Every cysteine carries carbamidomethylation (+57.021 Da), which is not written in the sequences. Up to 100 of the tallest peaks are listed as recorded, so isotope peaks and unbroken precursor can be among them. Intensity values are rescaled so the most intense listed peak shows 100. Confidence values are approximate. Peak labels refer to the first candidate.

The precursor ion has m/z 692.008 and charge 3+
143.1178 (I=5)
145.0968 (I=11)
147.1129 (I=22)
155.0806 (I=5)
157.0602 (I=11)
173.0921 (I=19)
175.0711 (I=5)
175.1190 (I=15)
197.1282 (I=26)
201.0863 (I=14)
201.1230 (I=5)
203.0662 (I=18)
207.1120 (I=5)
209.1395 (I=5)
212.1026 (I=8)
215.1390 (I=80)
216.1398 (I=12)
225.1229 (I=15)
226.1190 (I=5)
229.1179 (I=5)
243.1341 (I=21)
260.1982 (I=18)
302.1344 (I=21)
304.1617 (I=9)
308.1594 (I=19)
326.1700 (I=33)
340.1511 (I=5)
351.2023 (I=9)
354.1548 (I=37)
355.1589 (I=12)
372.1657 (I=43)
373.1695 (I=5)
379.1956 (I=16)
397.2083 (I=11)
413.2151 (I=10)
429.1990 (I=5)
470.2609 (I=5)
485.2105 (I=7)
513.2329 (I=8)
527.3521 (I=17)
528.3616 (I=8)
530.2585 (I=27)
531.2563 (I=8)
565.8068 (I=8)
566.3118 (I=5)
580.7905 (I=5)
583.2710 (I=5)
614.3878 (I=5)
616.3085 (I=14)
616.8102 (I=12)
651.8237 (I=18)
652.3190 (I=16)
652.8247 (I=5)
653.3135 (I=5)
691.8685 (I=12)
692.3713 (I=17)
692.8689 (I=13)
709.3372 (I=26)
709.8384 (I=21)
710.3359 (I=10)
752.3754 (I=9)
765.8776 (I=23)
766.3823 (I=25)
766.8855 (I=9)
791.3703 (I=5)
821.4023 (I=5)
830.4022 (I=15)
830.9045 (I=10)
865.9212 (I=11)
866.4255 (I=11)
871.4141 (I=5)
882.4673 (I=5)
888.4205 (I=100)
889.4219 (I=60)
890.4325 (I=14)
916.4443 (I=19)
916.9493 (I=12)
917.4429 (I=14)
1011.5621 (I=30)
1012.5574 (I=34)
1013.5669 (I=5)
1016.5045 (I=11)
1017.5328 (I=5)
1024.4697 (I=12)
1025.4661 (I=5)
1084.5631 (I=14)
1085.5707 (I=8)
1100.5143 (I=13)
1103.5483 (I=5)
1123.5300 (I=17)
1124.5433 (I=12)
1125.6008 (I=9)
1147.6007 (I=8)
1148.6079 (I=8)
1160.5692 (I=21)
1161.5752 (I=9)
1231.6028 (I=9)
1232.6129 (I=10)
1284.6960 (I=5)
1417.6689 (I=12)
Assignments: 175.1190 -> y1 | 304.1617 -> y2 | 530.2585 -> y4 | 791.3703 -> y6 | 888.4205 -> y7 | 1016.5045 -> y8 | 1103.5483 -> y9 | 1160.5692 -> y10 | 580.7905 -> y10^2 | 1231.6028 -> y11 | 616.3085 -> y11^2 | 651.8237 -> y12^2 | 1417.6689 -> y13 | 709.3372 -> y13^2 | 765.8776 -> y14^2 | 830.4022 -> y15^2 | 865.9212 -> y16^2 | 916.4443 -> y17^2 | 243.1341 -> b2 | 821.4023 -> b16^2 | 513.2329 -> y4-NH3 | 225.1229 -> b2-H2O | 326.1700 -> b3-H2O | 397.2083 -> b4-H2O | 215.1390 -> a2 | 145.0968 -> TA-CO internal | 155.0806 -> TA-H2O internal | 173.0921 -> TA internal | 201.0863 -> AE internal | 201.1230 -> LD-CO internal | 212.1026 -> NP internal | 229.1179 -> LD internal | 302.1344 -> TAE internal | 429.1990 -> AELD internal | 216.1398 -> a2 13C | 616.8102 -> y11^2 13C | 709.8384 -> y13^2 13C | 710.3359 -> y13^2 13C2 | 766.3823 -> y14^2 13C | 766.8855 -> y14^2 13C2 | 830.9045 -> y15^2 13C | 866.4255 -> y16^2 13C | 889.4219 -> y7 13C | 890.4325 -> y7 13C2 | 916.9493 -> y17^2 13C | 917.4429 -> y17^2 13C2 | 1161.5752 -> y10 13C | 1232.6129 -> y11 13C
Ranked matches:
- ELTAELDAAGSKPFNPEER (very high, 99%)
Modifications: none
Theoretical neutral mass: 2073.0015 Da
Explained intensity: 58%
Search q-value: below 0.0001

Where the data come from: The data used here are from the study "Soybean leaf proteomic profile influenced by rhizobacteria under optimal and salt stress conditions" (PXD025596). The sample comes from Glycine max. Conditions of this sample: material: leaf; setting: growth chamber, vermiculite; time: 28 days after planting. Proteins were subjected to digestion with trypsin. Instrument for these spectra: Q Exactive HF.